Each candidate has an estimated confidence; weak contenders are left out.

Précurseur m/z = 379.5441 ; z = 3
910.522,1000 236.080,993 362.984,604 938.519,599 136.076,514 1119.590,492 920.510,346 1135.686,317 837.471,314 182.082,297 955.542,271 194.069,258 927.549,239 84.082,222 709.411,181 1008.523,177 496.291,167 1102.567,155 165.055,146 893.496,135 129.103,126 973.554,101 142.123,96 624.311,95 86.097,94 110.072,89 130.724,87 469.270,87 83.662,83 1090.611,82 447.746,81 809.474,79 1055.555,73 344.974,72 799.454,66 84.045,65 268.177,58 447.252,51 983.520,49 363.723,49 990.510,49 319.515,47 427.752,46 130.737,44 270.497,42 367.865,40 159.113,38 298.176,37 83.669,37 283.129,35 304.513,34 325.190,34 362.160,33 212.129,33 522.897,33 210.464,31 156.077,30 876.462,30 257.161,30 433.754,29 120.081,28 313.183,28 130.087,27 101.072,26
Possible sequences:
1. KRLDGRQTY: 99%
Formula: C48H81N17O15
Error: +0.6 ppm
Explained intensity: 37%
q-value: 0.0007
Organism: Homo sapiens
Neutral mass: 1135.610 Da
Annotated peaks: y1 +Y = 182.082, y2 +T = 283.129, y5 +GRQ = 624.311, y8 +RLD = 1008.523, b4^2 = 257.161, b6^2 +GR = 363.723, b7^2 +Q = 427.752, b8 +T = 955.542, y8-18 = 990.510, b2-17 = 268.177, b4-17 = 496.291, b6-17 = 709.411, b7-17 = 837.471, b8-17 = 938.519, b8-18^2 = 469.270, a8 = 927.549, immonium Q-17 = 84.045, immonium K-17 = 84.082, immonium L/I = 86.097, immonium Q = 101.072, immonium Y = 136.076

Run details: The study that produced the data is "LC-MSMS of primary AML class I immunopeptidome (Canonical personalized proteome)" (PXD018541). The biological source of the sample is Homo sapiens. Sample details: material: xenograft tumor from NSG mouse; clinical group: acute myeloid leukemia; extract: MHC class I peptides. The peptides were measured without protease digestion. For these measurements the instrument was Q Exactive HF.